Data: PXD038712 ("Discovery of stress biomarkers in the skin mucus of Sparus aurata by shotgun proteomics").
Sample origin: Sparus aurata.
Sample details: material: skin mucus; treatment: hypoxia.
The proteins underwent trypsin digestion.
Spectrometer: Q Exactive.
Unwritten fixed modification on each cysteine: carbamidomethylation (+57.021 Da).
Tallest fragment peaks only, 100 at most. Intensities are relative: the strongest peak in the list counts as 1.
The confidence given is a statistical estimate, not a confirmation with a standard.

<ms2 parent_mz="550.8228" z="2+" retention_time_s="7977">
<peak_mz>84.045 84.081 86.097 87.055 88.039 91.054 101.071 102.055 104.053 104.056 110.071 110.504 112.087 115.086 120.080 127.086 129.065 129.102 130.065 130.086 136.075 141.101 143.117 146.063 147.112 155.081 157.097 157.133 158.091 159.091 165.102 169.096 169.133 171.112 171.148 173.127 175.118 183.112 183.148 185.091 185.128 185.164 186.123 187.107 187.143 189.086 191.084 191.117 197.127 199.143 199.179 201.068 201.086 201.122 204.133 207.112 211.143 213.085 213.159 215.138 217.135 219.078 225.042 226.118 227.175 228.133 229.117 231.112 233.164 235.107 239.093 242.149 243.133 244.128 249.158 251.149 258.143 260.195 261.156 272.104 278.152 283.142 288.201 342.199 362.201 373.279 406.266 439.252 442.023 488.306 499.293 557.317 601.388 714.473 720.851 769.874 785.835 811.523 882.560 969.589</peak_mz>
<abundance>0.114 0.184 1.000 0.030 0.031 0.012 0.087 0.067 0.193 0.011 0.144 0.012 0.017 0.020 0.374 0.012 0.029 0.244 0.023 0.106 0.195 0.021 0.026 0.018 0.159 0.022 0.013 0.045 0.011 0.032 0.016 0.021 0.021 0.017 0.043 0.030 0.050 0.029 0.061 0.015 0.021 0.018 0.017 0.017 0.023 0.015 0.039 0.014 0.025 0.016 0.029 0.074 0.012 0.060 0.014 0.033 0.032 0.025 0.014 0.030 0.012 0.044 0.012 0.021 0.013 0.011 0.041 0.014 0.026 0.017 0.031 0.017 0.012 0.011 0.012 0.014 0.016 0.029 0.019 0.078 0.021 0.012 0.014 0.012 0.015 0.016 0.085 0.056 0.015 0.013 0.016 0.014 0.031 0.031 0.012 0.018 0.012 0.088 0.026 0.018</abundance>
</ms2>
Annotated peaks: y1 at 147.112, y2 at 260.195, y3 at 373.279, y4 at 488.306, y5 at 601.388, y6 at 714.473, y7 at 811.523, y7 2+ at 406.266, y8 at 882.560, y9 at 969.589, b2 at 219.078, y1-H2O at 129.102, y1-NH3 at 130.086, b2-H2O at 201.068, b3-H2O at 272.104, a2 at 191.084, AP-CO internal at 141.101, AP internal at 169.096, PL-CO internal at 183.148, LL-CO internal at 199.179, LD-CO internal at 201.122, PL internal at 211.143, LL internal at 227.175, LD internal at 229.117, LLD internal at 342.199, PLLD internal at 439.252, imm K-NH3 at 84.081, imm L/I at 86.097, imm D at 88.039, imm M at 104.053
Peptide: MSAPLLDILK
Probability: 0.99
Modifications: none | Calculated monoisotopic mass: 1099.6311 Da | Share of listed intensity explained: 56% | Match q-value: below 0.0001 | Species: Sparus aurata | Precursor neutral mass: 1099.631 Da